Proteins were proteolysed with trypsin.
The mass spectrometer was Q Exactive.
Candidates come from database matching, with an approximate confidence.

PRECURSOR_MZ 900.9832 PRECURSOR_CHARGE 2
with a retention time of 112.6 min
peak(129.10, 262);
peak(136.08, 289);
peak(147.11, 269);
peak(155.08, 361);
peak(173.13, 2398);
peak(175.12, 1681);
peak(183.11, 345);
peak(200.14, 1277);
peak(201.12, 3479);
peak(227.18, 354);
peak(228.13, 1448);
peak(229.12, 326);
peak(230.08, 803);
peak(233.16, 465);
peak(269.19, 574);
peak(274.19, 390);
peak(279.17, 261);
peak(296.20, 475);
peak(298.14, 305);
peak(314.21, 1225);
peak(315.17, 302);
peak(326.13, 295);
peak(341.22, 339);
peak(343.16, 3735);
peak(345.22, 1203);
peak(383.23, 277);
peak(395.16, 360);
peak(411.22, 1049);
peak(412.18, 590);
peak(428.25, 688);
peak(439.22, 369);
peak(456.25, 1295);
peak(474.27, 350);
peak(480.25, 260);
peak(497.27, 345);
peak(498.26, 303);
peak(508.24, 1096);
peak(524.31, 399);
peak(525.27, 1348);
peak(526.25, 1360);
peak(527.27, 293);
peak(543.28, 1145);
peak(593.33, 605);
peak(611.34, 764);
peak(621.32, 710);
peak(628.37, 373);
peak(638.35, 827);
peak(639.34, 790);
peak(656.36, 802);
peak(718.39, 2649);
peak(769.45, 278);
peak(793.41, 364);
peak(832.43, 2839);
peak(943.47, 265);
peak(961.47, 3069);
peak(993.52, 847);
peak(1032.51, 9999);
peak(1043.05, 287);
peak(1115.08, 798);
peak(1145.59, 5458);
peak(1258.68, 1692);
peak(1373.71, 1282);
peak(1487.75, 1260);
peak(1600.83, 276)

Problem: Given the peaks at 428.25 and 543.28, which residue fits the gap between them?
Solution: With a residue mass of 115.03, aspartate (D) matches the gap of 115.03.

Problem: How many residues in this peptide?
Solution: Residues: 16.

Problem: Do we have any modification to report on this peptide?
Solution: No, none.

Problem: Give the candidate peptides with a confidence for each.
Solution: SLLNDLIAENPFEAVR, 90%

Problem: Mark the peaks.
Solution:
mz,ion
173.13,a2
175.12,y1
183.11,b2-H2O
200.14,int LN-CO
201.12,b2
227.18,int LL
228.13,int LN
229.12,int DL
230.08,int ND
274.19,y2
296.20,b3-H2O
314.21,b3
341.22,int LLN
343.16,int LND
345.22,y3
411.22,b4-NH3
412.18,int AENP
428.25,b4
456.25,int LLND
474.27,y4
508.24,y9-NH3++
525.27,b5-H2O
526.25,b5-NH3
543.28,b5
628.37,a6
638.35,b6-H2O
639.34,b6-NH3
656.36,b6
718.39,y6
769.45,b7
832.43,y7
943.47,y8-H2O
961.47,y8
1032.51,y9
1145.59,y10
1258.68,y11
1373.71,y12
1487.75,y13
1600.83,y14

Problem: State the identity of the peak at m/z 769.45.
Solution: m/z 769.45 is b7: the first 7 residues (SLLNDLI), charge 1+.

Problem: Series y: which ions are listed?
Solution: y1, y2, y3, y4, y6, y7, y8, y9, y10, y11, y12, y13 and y14.